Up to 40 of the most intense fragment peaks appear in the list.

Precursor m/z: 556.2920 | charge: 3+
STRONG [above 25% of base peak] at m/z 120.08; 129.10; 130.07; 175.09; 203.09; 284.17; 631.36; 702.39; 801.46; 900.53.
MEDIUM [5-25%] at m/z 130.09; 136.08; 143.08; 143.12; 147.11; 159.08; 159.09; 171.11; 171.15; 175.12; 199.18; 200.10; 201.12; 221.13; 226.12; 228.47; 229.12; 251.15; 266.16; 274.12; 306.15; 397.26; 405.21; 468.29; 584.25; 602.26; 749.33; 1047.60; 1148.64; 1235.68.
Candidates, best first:
1) MAAGTSTFVVAYAIHK	99%
PTMs: none | Elemental formula: C76H119N19O21S | Error: -0.4 ppm | Share of listed intensity explained: 84% | Cleavages seen: 13 of 15 | Source protein: Protein FAM210B, mitochondrial (FAM210B, Q96KR6) | Residues: 143-158 | Taxon: Homo sapiens | Order not shown by the fragments: M1-A2, G4-T5
Ion assignments: 120.08 [Imm-F], 129.10 [y(1)-H2O], 130.09 [y(1)-NH3], 136.08 [Imm-Y], 143.08 [int(AA)], 143.12 [int(VA-CO)], 147.11 [y(1)], 159.08 [int(GT)], 171.11 [int(VA)], 175.09 [a(2)], 200.10 [int(AAG)], 203.09 [b(2)], 251.15 [int(IH)], 266.16 [y(2)-H2O], 274.12 [b(3)], 284.17 [y(2)], 306.15 [int(AYA)], 397.26 [y(3)], 405.21 [int(VAYA)], 468.29 [y(4)], 602.26 [b(7)-H2O], 631.36 [y(5)], 702.39 [y(6)], 749.33 [b(8)-H2O], 801.46 [y(7)], 900.53 [y(8)], 1047.60 [y(9)], 1148.64 [y(10)], 1235.68 [y(11)]

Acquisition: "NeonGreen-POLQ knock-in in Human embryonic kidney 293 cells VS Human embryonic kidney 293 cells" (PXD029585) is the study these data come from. The specimen is from Homo sapiens. Sample details: strain: HEK-293T; material: nuclear extract; extract: mNeonGreen-Trap immunoprecipitation. Digestion: trypsin. For these measurements the instrument was Orbitrap Exploris 480 and fragmentation was done by HCD.